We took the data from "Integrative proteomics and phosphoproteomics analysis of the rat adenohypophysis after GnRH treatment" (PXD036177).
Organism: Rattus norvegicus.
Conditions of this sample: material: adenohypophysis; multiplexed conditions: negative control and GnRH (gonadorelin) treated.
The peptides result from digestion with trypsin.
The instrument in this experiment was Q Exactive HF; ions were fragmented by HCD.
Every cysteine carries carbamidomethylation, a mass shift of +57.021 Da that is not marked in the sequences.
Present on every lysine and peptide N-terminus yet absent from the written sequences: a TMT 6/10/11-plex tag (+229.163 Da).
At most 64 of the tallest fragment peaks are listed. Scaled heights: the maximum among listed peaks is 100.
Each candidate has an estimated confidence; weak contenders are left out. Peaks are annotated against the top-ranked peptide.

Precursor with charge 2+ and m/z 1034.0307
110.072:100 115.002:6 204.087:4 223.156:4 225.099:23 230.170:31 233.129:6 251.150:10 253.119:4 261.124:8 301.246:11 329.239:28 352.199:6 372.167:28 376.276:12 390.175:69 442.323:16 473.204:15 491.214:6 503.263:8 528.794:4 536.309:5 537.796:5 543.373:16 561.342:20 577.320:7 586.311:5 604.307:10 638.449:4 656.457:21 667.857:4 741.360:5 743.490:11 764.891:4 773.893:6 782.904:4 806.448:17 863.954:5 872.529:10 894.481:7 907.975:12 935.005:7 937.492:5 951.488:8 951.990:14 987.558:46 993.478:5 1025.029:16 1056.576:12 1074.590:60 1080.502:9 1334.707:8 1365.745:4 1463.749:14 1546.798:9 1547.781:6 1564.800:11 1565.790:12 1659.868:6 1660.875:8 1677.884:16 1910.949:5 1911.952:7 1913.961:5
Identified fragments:
y2+ +SF 253.119
y3+ +H 390.175
y4+ +L 503.263
y5+ +T 604.307
y8+ +PYE 993.478
y9+ +S 1080.502
b1+ +V 329.239
b2+ +L 442.323
b3+ +T 543.373
b4+ +L 656.457
b5+ +S 743.490
b6+ +E 872.529
b7+ +D 987.558
b8+ +S 1074.590
b10+ +PY 1334.707
b11+ +E 1463.749
b12+ +T 1564.800
b13+ +L 1677.884
b14++ +H 907.975
b15++ +S 951.488
y3-H2O+ 372.167
b4-H2O+ 638.449
b8-H2O+ 1056.576
b12-H2O+ 1546.798
b13-H2O+ 1659.868
a1+ 301.246
prec-H2O++ 1025.029
LH-CO internal 223.156
HS internal 225.099
PY-CO internal 233.129
LH internal 251.150
PY internal 261.124
TLH internal 352.199
PYET internal 491.214
PYETLH internal 741.360
immonium H 110.072
whole tag 230.170
b15++ isotope 951.990
b13-H2O+ isotope 1660.875
Best match: VLTLSEDSPYETLHSF - firm
Calculated monoisotopic mass: 2066.0411 Da | Mass error: +2.8 ppm | Intensity explained: 79% | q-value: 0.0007 | Observed mass: 2066.047 Da | Specificity: one end was not made by the enzyme | Residues the ladder does not order: P9-Y10